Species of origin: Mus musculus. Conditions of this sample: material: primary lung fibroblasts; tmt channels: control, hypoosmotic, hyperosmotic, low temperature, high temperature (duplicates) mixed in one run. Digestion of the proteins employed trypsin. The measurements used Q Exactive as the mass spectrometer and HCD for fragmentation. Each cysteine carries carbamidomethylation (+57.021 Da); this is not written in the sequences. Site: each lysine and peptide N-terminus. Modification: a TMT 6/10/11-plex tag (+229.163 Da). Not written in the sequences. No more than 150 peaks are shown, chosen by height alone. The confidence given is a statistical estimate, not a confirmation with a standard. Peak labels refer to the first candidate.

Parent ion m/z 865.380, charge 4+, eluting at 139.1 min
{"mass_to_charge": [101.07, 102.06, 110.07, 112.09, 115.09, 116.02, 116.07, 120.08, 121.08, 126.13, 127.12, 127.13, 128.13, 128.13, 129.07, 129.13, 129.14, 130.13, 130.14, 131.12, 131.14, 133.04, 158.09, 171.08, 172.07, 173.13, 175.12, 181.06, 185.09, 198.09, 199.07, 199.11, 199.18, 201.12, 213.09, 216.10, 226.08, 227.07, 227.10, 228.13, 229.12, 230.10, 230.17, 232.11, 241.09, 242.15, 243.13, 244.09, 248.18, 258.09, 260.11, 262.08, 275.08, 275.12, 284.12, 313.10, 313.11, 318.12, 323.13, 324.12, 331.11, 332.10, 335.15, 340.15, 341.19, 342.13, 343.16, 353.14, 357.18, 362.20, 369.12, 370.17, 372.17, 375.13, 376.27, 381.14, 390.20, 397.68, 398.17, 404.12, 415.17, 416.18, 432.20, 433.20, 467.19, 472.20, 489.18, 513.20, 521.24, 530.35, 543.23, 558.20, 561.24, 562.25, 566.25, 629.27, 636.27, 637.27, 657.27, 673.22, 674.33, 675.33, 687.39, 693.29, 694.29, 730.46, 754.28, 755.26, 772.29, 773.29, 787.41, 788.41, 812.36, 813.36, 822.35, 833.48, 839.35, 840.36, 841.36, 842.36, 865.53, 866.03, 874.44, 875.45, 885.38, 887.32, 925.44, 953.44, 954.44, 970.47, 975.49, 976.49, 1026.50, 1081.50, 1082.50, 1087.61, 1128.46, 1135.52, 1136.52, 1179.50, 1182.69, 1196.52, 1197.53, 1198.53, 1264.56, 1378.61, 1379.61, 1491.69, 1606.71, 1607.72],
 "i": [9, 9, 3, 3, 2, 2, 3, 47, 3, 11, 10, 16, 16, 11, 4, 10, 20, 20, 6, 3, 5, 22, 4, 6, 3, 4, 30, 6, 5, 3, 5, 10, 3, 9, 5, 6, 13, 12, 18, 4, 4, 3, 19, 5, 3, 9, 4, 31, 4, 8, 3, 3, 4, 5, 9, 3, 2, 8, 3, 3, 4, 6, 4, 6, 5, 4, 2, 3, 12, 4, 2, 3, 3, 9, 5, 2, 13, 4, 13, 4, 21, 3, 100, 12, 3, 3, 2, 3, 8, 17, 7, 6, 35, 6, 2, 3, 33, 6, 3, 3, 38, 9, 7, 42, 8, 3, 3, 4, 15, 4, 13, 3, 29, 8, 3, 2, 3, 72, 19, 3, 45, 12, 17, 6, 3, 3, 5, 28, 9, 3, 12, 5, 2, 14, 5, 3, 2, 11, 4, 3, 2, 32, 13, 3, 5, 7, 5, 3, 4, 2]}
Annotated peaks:
432.20 y3
840.36 b5
120.08 imm(F)
693.29 b4
674.33 y5
561.24 y4
636.27 b3
1196.52 b8
244.09 int. QD
175.12 y1
812.36 a5
953.44 b6
133.04 imm(C(cam))
415.17 y3-NH3
129.14 reporter ion
130.13 reporter ion
841.36 b5 13C
230.17 whole tag
227.10 int. PE
874.44 y7
127.13 reporter ion
128.13 reporter ion
1081.50 b7
398.17 int. PEGN
390.20 b1
787.41 y6
1197.53 b8 13C
433.20 int. DGFL
357.18 int. LQD
975.49 y8
126.13 reporter ion
128.13 reporter ion
1135.52 y9
127.12 reporter ion
199.11 int. PE-CO
129.13 reporter ion
101.07 imm(Q)
242.15 int. LQ
201.12 int. SL
284.12 int. PEG
102.06 imm(E)
375.13 int. CVD
675.33 y5 13C
954.44 b6 13C
521.24 b2
258.09 int. PC
694.29 b4 13C
318.12 y2-NH3
813.36 a5 13C
1378.61 y11
543.23 y4-H2O
562.25 y4 13C
332.10 int. GNC
216.10 int. QD-CO
558.20 int. PEGNC
637.27 b3 13C
130.14 reporter ion
875.45 y7 13C
1264.56 y10
131.14 reporter ion
1082.50 b7 13C
185.09 int. DP-CO
213.09 int. DP
232.11 int. CV-CO
976.49 y8 13C
1379.61 y11 13C
925.44 a6
275.08 int. NC
1136.52 y9 13C
1606.71 y13
342.13 int. DPE
229.12 int. DI
173.13 int. SL-CO
362.20 a1
243.13 int. LE
335.15 y2
228.13 int. IN
158.09 y1-NH3
404.12 int. NEC
842.36 b5 13C2
260.11 int. CV
657.27 int. PEGNCV
788.41 y6 13C
472.20 int. DINE
112.09 imm(R-NH3)
324.12 int. DPE-H2O
172.07 int. GN
230.10 int. PC-CO
1179.50 b8-NH3
416.18 y3-NH3 13C
1491.69 y12
121.08 imm(F) 13C
1198.53 b8 13C2
262.08 int. CT
822.35 b5-H2O
1607.72 y13 13C
343.16 int. DIN
489.18 int. NCVD
Match: CMDGFLQDPEGNCVDINECTSLLEPCR
Reliability: 0.99
Alternative assignments: none in contention
Theoretical neutral mass: 3457.4920 Da; Explained intensity: 81%; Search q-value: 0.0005
Likely also present: AGTLDLSLSLPGK (2+), giving y1 376.27, y3 530.35, b5 687.39, y5 730.46, b9 1087.61